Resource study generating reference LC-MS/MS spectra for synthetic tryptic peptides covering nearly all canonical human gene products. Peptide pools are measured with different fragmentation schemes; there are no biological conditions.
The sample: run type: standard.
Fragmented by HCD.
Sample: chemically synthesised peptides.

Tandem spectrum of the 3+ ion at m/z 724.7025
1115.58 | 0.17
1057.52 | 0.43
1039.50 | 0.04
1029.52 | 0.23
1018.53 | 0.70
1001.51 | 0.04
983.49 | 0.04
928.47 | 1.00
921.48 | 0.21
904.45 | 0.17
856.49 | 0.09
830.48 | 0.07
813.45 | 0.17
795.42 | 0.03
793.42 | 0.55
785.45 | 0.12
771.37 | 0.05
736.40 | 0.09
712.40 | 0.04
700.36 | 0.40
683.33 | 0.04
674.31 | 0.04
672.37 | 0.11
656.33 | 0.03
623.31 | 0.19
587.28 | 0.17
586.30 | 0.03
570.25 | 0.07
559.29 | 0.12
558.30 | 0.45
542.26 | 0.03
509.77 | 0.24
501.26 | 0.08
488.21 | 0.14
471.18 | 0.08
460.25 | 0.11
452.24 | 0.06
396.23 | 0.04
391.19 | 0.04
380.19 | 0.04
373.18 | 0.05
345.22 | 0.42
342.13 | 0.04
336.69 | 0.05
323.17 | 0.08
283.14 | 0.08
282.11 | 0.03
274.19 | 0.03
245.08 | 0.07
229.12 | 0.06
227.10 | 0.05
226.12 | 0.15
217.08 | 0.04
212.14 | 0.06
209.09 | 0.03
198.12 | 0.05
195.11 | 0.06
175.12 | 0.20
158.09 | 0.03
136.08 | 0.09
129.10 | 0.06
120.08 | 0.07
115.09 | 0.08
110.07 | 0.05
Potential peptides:
- SERDVLLDEPPQGLYDAVR, probability 99%
Modifications: none; Elemental formula: C94H150N26O33; Backbone bonds with an ion: 17 of 18; Precursor neutral mass: 2171.086 Da
Assignments: 928.47 [b8] | 1018.53 [y9] | 793.42 [y7] | 558.30 [y10(2+)] | 1057.52 [b9] | 345.22 [y3] | 700.36 [b6] | 509.77 [y9(2+)] | 1029.52 [a9] | 921.48 [y8] | 175.12 [y1] | 623.31 [y5] | 813.45 [b7] | 587.28 [b5] | 1115.58 [y10] | 904.45 [y8-NH3] | 226.12 [PQ internal] | 488.21 [b4] | 785.45 [a7] | 559.29 [PQGLY internal] | 672.37 [a6] | 460.25 [y4] | 136.08 [immonium Y] | 736.40 [y6] | 471.18 [b4-NH3] | 501.26 [y9-NH3(2+)] | 283.14 [PQG internal] | 323.17 [PPQ internal] | 570.25 [b5-NH3] | 245.08 [DE internal] | 229.12 [LD internal] | 452.24 [y8-H2O(2+)] | 195.11 [PP internal] | 227.10 [EP internal] | 198.12 [PQ-CO internal] | 373.18 [b3] | 380.19 [PPQG internal] | 396.23 [PQGL internal] | 1039.50 [b9-H2O] | 683.33 [b6-NH3] | 342.13 [DEP internal] | 217.08 [b2] | 209.09 [EP-H2O internal] | 158.09 [y1-NH3] | 274.19 [y2]